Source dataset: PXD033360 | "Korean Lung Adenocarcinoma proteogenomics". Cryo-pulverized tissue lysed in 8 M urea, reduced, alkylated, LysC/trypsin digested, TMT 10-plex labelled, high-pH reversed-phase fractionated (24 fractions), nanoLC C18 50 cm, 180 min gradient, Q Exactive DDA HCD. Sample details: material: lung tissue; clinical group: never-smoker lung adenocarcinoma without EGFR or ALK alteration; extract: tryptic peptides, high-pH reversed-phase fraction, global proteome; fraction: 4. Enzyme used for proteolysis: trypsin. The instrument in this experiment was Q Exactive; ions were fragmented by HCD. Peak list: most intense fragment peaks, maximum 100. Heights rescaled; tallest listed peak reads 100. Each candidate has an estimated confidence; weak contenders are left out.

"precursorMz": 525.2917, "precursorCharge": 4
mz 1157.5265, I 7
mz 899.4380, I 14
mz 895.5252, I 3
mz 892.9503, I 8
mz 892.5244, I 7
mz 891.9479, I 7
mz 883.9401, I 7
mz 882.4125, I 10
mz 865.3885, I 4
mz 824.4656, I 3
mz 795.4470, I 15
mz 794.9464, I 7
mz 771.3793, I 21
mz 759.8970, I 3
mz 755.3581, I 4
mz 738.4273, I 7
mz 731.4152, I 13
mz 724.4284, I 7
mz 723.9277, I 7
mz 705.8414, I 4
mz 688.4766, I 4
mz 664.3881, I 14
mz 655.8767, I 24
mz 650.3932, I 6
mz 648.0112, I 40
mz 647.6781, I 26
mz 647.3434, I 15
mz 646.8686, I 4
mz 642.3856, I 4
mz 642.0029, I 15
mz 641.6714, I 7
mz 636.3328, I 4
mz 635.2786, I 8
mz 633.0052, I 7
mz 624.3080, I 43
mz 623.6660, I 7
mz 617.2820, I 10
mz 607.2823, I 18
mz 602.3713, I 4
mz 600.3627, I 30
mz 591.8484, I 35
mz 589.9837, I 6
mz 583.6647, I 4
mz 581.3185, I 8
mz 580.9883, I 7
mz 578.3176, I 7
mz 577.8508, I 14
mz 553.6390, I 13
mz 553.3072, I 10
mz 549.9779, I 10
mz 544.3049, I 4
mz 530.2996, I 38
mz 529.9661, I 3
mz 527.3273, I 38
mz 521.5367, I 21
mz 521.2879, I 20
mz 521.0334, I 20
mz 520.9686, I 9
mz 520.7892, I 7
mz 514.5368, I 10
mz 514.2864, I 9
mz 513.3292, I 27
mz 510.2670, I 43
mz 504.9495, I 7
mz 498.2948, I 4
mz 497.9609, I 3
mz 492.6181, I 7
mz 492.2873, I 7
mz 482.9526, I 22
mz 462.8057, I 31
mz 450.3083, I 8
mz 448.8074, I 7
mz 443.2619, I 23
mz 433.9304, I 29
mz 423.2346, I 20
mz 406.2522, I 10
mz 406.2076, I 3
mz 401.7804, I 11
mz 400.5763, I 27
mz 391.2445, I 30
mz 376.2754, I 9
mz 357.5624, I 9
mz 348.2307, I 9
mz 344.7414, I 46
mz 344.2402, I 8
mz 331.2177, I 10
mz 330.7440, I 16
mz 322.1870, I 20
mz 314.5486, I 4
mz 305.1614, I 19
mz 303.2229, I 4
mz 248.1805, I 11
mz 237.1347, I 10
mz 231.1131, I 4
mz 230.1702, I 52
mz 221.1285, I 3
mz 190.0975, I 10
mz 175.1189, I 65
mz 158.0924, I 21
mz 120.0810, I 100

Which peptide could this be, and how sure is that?
(+229.16)-TK(+229.16)PREEQFNSTFR (prob. 0.99)

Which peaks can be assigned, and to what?
120.0810 -> F immonium; 158.0924 -> y1-NH3; 175.1189 -> y1; 230.1702 -> tag ion; 303.2229 -> a1; 305.1614 -> y2-NH3; 314.5486 -> b4^3; 322.1870 -> y2; 331.2177 -> b1; 344.7414 -> b2^2; 357.5624 -> b5^3; 400.5763 -> b6^3; 406.2076 -> y3-NH3; 423.2346 -> y3; 443.2619 -> b7^3; 462.8057 -> b4-NH3^2; 492.2873 -> b8^3; 492.6181 -> b8^3+i; 510.2670 -> y4; 520.7892 -> prec-H2O^4; 521.0334 -> prec-NH3^4; 521.2879 -> prec-NH3^4+i; 521.5367 -> prec-NH3^4+2i; 527.3273 -> b5-NH3^2; 530.2996 -> b9^3; 589.9837 -> y12^3; 591.8484 -> b6-NH3^2; 600.3627 -> b6^2; 607.2823 -> y5-NH3; 624.3080 -> y5; 655.8767 -> b7-NH3^2; 664.3881 -> b7^2; 688.4766 -> b2; 705.8414 -> y11^2; 771.3793 -> y6; 794.9464 -> b9^2; 882.4125 -> y7-NH3; 899.4380 -> y7; 1157.5265 -> y9

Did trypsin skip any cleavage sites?
Missed cleavages: 1; C-terminal to R4.